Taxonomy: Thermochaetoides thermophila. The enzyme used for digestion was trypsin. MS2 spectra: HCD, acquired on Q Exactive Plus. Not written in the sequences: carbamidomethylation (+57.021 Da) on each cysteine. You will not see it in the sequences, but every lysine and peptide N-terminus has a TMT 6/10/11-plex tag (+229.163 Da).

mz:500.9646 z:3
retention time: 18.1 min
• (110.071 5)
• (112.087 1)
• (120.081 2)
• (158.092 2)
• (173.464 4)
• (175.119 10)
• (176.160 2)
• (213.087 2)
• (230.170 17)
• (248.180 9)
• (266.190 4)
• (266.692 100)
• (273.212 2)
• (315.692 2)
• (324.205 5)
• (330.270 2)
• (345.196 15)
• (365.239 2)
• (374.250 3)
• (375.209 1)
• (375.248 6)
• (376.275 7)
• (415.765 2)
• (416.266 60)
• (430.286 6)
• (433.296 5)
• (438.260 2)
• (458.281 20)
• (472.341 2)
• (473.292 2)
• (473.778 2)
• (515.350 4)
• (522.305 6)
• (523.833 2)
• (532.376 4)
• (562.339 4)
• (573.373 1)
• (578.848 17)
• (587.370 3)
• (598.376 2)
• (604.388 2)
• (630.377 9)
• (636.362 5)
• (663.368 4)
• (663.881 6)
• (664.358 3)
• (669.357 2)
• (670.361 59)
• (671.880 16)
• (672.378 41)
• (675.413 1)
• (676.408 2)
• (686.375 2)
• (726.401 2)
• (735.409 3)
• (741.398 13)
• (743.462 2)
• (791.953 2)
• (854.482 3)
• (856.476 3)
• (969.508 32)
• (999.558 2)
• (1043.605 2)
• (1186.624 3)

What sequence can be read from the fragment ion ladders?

Precursor: m/z 500.9646; charge: 3+; neutral mass: 1499.872 Da.

y ladder as read from the C-terminus, with water plus a proton (19.018) as the base:
y1 175.119: +156.101 = R
y2 532.376: +357.257 = K(+229.16)
y? 1043.605: +511.229 = an open gap
Step from the last y ion to MH+: 457.27 = a gap (could be D + L/I, or E + V, or M + P, after taking off the terminal +229.16, in either order)

From the N-terminus, the b series, with one proton (1.007) as its origin:
b1 345.196: +344.189 = D with the terminal +229.16
b2 458.281: +113.085 = L/I
b4 670.361: +212.080 = a gap (could be D + P, in either order)
b5 741.398: +71.037 = A
b6 854.482: +113.084 = L/I
b7 969.508: +115.026 = D
What remains between the final b ion and the whole peptide (MH+, less water)? 513.36 = a gap (could be K(+229.16) + R, in either order)

What the steps support is DL(212.080 Da)ALDKR; they leave the rest open. Any L could be I.

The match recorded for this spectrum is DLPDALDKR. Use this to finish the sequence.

212.080 = PD (calculated 212.080)
Its calculated mass is 1499.871 Da, and the precursor gives 1499.872.

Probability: 99%
Fragment assignments: [(266.692, "y2^2"), (416.266, "y5^2"), (670.361, "b4"), (969.508, "b7"), (458.281, "b2"), (578.848, "y8^2"), (230.170, "cleaved tag"), (345.196, "b1"), (741.398, "b5"), (175.119, "y1"), (630.377, "y3-NH3"), (430.286, "a2"), (522.305, "y7^2"), (663.881, "b8^2"), (324.205, "y3^2"), (532.376, "y2"), (515.350, "y2-NH3"), (854.482, "b6"), (1043.605, "y7"), (743.462, "y4-NH3"), (473.292, "internal DK"), (158.092, "y1-NH3"), (315.692, "y3-NH3^2"), (473.778, "y6^2"), (213.087, "internal PD"), (112.087, "imm. R-NH3")]